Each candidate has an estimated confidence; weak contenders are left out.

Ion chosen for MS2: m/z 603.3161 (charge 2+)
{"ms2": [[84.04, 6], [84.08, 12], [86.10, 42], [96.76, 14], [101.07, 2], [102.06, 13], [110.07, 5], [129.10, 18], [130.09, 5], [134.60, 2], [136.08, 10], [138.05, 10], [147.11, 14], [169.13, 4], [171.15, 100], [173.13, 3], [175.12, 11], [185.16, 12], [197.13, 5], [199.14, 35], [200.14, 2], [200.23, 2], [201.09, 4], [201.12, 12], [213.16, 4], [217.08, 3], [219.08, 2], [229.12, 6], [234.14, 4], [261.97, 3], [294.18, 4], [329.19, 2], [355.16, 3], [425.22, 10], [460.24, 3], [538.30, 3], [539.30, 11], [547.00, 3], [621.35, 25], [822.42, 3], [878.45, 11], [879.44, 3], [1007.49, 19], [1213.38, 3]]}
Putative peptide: VVEGAEPVMFK
Confidence: confident, 99%
Mods: none; Protein match: HP domain-containing protein (TRIADDRAFT_54421, B3RRZ6); Observed mass: 1204.618 Da
Matched peaks: 84.04 imm. E-H2O; 84.08 imm. K-NH3; 102.06 imm. E; 129.10 y(1)-H2O; 130.09 y(1)-NH3; 147.11 y(1); 169.13 int. PV-CO; 171.15 a(2); 197.13 int. PV; 199.14 b(2); 201.09 int. AE; 201.12 int. VE-CO; 229.12 int. VE; 294.18 y(2); 425.22 y(3); 621.35 y(5); 878.45 y(8); 1007.49 y(9)

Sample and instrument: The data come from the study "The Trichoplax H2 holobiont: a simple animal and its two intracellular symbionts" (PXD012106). The specimen is from Trichoplax sp. H2. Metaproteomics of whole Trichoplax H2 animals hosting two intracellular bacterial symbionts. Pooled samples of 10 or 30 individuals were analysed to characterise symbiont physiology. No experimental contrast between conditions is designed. Recorded for this sample: material: whole animals. Proteolytic enzyme: trypsin. Tandem mass spectra were obtained on Q Exactive by means of HCD fragmentation.